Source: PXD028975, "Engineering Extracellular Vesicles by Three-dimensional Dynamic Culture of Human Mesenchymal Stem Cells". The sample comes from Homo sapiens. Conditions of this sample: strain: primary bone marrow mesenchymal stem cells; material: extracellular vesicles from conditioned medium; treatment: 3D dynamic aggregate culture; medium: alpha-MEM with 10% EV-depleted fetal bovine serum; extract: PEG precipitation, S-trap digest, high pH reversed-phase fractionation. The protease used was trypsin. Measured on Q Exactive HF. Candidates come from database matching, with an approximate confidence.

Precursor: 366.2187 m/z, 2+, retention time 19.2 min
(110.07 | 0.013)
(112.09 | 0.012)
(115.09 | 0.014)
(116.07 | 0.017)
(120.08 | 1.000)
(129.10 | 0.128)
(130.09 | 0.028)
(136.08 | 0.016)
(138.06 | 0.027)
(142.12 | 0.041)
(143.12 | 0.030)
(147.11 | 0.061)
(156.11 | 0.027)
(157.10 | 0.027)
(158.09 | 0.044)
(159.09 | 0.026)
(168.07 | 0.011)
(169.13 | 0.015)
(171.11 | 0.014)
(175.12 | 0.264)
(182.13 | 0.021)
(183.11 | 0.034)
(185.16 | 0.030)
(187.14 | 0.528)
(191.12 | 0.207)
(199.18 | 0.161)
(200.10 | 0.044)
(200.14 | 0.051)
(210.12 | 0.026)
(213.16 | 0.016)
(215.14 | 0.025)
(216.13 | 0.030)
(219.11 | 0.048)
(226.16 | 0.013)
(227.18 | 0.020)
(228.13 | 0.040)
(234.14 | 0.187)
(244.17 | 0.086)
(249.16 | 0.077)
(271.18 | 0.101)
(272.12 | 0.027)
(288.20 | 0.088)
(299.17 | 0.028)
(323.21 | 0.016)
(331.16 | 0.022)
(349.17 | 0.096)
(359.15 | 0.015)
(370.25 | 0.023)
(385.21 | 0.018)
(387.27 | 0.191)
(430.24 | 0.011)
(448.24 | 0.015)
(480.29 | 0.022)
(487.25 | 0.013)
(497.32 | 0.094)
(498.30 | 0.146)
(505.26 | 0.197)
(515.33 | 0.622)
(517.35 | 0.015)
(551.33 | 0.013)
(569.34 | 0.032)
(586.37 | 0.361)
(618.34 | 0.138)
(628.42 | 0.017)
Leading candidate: ILGVDSK
Est. probability: 0.99
Modified residues: none | Elemental formula: C32H58N8O11 | Intensity explained: 19% | From protein: Apolipoprotein B-100 (APOB, P04114) | Position in protein: 1718-1724 | Species: Homo sapiens | Precursor neutral mass: 730.423 Da | Order not shown by the fragments: none
Assigned peaks:
  129.10 y1-H2O
  130.09 y1-NH3
  147.11 y1
  199.18 a2
  216.13 y2-H2O
  227.18 b2
  234.14 y2
  331.16 y3-H2O
  349.17 y3
  448.24 y4
  487.25 y5-H2O
  505.26 y5
  618.34 y6